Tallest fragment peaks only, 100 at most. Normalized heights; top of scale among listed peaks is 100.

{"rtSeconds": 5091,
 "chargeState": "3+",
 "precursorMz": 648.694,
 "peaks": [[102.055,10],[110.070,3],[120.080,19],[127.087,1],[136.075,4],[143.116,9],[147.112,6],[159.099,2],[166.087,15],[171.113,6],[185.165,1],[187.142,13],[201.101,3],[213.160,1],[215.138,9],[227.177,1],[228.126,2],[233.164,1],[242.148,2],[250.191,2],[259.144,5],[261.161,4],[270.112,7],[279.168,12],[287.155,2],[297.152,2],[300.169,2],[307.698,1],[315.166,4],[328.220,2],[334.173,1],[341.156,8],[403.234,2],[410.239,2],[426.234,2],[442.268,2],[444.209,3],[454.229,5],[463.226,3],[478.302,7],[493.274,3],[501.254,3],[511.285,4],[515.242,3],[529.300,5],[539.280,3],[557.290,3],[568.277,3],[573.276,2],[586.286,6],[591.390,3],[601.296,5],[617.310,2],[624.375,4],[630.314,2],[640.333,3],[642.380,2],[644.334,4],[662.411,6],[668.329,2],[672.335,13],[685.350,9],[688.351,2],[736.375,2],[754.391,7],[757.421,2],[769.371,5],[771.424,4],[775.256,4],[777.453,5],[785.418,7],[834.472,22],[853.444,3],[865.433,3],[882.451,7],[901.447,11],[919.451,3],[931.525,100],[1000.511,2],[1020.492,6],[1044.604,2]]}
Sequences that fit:
1. TLLNSIEELPGDALFAIK | 0.99
PTMs: none
Molecular formula: C89H146N20O28
Assignments: 931.525 -> y9, 834.472 -> y8, 120.080 -> F immonium, 187.142 -> a2, 102.055 -> E immonium, 215.138 -> b2, 882.451 -> b8-H2O, 478.302 -> y4, 754.391 -> b7-NH3, 147.112 -> y1, 662.411 -> y6, 454.229 -> int(PGDAL), 777.453 -> y7, 601.296 -> int(PGDALF), 529.300 -> b5, 315.166 -> int(LNS), 511.285 -> b5-H2O, 261.161 -> int(LF), 771.424 -> b7, 624.375 -> b6-H2O, 591.390 -> y5, 444.209 -> int(NSIE), 1044.604 -> y10, 328.220 -> b3, 403.234 -> int(ALFA), 442.268 -> b4, 642.380 -> b6, 233.164 -> int(LF-CO), 227.177 -> int(LL)

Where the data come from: The digestion used trypsin.